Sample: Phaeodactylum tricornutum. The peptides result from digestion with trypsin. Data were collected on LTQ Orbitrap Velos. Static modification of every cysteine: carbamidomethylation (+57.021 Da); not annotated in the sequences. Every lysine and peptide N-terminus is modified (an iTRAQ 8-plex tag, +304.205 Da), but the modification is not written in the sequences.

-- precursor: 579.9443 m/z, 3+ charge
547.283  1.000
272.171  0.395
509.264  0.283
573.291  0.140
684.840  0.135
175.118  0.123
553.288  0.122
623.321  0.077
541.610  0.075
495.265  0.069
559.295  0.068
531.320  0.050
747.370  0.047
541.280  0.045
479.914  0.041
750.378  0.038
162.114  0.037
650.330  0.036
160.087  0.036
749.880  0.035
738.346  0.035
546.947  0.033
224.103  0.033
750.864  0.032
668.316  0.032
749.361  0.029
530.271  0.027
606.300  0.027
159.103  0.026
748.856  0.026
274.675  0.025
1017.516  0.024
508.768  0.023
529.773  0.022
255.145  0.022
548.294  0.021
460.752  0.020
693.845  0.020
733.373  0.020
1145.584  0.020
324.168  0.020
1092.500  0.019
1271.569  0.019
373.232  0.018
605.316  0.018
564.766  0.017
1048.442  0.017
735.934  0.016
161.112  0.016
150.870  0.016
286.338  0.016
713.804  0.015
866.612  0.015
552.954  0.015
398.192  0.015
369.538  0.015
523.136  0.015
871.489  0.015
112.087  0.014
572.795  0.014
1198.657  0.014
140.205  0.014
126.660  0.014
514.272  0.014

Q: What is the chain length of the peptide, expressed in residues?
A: Residue count: 12.

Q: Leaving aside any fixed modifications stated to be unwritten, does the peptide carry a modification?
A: Yes. Modification entry: phosphorylation on S10.

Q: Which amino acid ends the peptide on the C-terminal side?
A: That is arginine (R).

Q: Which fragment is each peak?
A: 175.118 = y_1, 272.171 = y_2, 274.675 = b_2 2+, 1017.516 = b_6, 509.264 = b_6 2+, 1145.584 = b_7, 573.291 = b_7 2+, 650.330 = b_9 2+, 255.145 = y_2-NH3, 495.265 = y_5-H3PO4, 623.321 = y_6-H3PO4, 738.346 = y_7-H3PO4, 1092.500 = y_10-H3PO4, 531.320 = b_2-NH3, 684.840 = b_10-H3PO4 2+, 733.373 = b_11-H3PO4 2+, 547.283 = precursor-H3PO4 3+, 112.087 = immonium R-NH3

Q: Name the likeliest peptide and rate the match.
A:
  SRPQEDQPGS(ph)PR | very high, 99%

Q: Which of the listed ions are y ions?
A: y1 and y2.